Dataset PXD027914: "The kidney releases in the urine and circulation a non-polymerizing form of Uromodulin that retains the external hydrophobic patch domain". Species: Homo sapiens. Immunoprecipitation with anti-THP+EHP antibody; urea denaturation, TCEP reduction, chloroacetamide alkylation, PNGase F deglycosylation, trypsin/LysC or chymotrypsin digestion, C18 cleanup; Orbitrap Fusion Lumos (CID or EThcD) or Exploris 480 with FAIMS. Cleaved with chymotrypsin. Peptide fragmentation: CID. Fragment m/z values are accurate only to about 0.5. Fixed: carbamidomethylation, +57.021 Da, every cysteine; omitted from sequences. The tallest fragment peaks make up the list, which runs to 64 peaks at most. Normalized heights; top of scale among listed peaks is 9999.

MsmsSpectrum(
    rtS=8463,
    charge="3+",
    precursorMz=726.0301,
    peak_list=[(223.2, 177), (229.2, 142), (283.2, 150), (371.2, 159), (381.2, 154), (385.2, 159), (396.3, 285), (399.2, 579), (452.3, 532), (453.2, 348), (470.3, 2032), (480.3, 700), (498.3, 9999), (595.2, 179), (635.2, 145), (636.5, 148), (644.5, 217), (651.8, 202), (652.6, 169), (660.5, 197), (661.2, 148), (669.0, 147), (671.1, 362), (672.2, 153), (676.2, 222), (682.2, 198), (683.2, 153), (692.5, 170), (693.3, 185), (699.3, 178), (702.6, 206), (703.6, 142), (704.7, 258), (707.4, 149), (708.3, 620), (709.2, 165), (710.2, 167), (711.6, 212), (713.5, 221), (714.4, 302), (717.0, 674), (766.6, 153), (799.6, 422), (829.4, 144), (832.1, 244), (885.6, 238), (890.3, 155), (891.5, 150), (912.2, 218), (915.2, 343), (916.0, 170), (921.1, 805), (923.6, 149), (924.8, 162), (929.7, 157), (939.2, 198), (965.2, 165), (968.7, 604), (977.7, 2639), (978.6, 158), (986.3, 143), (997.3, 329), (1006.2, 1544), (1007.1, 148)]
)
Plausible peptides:
#1 SLVDVMQREGGPSQIGDALGF (almost certain, 98%)
Monoisotopic mass: 2175.0630 Da
Share of listed intensity explained: 20%
Cleavages seen: 7 of 20
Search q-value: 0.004
Taxon: Homo sapiens
Measured neutral mass: 2175.068 Da
Order taken from the database: S1-V5, M6-Q7, R8-I15, G16-D17
Marked peaks: y14++ at 702.6, y16++ at 832.1, b15++ at 799.6, b17++ at 885.6, b18++ at 921.1, b19++ at 977.7, b20++ at 1006.2